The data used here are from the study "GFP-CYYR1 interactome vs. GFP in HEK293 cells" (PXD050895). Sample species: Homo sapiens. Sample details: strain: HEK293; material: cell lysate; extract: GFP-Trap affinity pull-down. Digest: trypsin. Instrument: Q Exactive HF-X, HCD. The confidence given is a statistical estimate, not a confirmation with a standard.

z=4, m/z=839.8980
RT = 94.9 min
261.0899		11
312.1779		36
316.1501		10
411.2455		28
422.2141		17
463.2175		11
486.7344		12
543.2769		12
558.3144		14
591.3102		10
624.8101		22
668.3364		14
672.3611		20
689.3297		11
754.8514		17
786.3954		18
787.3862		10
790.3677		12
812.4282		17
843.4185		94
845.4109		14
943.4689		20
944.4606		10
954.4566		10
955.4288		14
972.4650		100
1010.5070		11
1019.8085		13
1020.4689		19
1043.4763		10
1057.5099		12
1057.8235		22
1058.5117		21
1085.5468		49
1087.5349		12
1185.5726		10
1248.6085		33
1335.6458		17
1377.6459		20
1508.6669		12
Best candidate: SVLGGDCLLKFSLDVCE[-18.0106]AM[+15.9949]EYLEGNNFVHR
How sure: 5%
Alternative assignments: S[-18.0106]VLGGDCLLKFSLDVCEAM[+15.9949]EYLEGNNFVHR, 5%; SVLGGDCLLKFS[-18.0106]LDVCEAM[+15.9949]EYLEGNNFVHR, 5%; SVLGGD[-18.0106]CLLKFSLDVCEAM[+15.9949]EYLEGNNFVHR, 5%
Observed mass: 3355.563 Da
Assigned peaks for the first candidate: 312.1779: y2 | 411.2455: y3 | 558.3144: y4 | 672.3611: y5 | 786.3954: y6 | 843.4185: y7 | 422.2141: y7 2+ | 972.4650: y8 | 486.7344: y8 2+ | 1085.5468: y9 | 543.2769: y9 2+ | 1248.6085: y10 | 624.8101: y10 2+ | 1377.6459: y11 | 689.3297: y11 2+ | 1019.8085: y27 3+ | 954.4566: y8-H2O | 955.4288: y8-NH3 | 316.1501: internal SLD | 463.2175: internal FSLD